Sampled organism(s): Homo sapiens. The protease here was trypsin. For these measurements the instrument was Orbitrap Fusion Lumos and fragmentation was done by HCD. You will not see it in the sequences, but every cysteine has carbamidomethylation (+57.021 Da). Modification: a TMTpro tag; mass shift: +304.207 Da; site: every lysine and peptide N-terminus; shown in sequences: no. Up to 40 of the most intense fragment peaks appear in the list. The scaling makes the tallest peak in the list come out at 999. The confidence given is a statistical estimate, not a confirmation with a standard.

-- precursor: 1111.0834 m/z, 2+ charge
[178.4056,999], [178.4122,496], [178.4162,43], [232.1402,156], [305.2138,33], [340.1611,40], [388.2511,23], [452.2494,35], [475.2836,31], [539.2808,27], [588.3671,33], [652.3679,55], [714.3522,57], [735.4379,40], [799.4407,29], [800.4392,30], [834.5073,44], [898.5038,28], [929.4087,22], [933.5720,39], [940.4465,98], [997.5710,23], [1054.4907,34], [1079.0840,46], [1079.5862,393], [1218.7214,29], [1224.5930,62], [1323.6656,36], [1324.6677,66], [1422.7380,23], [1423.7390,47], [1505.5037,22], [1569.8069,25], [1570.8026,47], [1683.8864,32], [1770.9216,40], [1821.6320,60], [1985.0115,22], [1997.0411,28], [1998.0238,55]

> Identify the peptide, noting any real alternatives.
{"M(ox)SIFVVGINPEGPAAADGR": "firm"}

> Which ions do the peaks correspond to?
232.1402 = y2 | 714.3522 = y8 | 940.4465 = y10 | 1054.4907 = y11 | 1224.5930 = y13 | 1323.6656 = y14 | 1422.7380 = y15 | 1569.8069 = y16 | 452.2494 = b1 | 539.2808 = b2 | 652.3679 = b3 | 799.4407 = b4 | 898.5038 = b5 | 997.5710 = b6 | 475.2836 = b2-CH4SO | 588.3671 = b3-CH4SO | 735.4379 = b4-CH4SO | 834.5073 = b5-CH4SO | 933.5720 = b6-CH4SO | 1079.0840 = parent-CH4SO^2 | 305.2138 = tag ion | 800.4392 = b4 13C | 1570.8026 = y16 13C

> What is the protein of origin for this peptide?
InaD-like protein (PATJ, Q8NI35), residues 1262 to 1280.

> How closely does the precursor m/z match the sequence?
The expected m/z is 1111.0839, making the error -0.5 ppm.

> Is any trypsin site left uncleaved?
No site was missed.